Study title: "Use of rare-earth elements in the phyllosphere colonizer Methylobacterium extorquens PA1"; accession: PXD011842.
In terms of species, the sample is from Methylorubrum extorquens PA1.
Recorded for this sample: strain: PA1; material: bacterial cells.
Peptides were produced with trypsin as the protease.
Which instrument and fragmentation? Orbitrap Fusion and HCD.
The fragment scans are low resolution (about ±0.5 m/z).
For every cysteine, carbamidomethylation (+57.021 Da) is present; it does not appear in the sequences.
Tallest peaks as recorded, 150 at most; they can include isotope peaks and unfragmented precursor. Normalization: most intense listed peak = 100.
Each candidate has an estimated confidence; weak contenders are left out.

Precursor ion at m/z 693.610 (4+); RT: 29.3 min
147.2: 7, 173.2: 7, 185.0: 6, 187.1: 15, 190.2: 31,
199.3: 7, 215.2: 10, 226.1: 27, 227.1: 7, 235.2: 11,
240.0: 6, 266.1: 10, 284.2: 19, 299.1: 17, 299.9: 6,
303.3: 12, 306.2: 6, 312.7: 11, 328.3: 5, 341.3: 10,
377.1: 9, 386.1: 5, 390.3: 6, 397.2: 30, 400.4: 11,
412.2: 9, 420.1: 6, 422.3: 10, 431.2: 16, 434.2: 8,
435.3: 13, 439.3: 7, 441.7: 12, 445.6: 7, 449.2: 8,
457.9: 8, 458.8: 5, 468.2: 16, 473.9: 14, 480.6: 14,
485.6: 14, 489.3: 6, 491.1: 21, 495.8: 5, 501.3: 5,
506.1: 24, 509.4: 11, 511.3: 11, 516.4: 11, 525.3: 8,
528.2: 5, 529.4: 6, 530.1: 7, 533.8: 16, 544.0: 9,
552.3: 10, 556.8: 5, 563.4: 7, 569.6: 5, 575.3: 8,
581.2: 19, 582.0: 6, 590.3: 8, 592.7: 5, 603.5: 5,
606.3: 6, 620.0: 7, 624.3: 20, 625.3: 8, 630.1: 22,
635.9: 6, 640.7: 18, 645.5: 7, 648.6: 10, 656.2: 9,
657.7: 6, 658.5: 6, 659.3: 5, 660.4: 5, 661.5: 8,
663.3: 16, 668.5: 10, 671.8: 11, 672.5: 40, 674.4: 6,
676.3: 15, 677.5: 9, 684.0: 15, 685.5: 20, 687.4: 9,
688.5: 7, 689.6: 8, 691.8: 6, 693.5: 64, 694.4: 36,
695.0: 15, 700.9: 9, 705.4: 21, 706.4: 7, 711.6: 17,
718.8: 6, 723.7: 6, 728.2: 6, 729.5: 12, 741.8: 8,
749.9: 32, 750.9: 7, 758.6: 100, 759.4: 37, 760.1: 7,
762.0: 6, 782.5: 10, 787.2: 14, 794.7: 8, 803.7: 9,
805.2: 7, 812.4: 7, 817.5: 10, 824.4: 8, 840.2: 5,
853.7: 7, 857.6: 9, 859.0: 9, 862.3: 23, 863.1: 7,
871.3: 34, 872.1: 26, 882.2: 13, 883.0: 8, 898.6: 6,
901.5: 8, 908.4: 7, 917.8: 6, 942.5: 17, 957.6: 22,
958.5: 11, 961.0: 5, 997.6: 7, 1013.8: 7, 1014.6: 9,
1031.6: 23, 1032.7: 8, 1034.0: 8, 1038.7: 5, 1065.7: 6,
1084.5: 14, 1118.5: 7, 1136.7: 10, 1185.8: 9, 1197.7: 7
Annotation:
ion	m/z
y14^2	758.6
y16^2	871.3
b11	1031.6
y9	957.6
b7	705.4
y6	624.3
y2	284.2
b10-18	942.5
b11^2	516.4
y9+i	958.5
b2	215.2
b14-18^2	668.5
b7-18	687.4
b11-17	1014.6
y6+i	625.3
b11+i	1032.7
b16^2	794.7
b4	449.2
y4-17	439.3
y1	147.2
Proposed peptide: TLPHQGAPGTAPQPPHVQPHVPAGDHK 99%
Molecular formula: C123H187N39O35; Calculated monoisotopic mass: 2770.4052 Da; Cleavages seen: 10 of 26; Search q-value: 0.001; Measured neutral mass: 2770.411 Da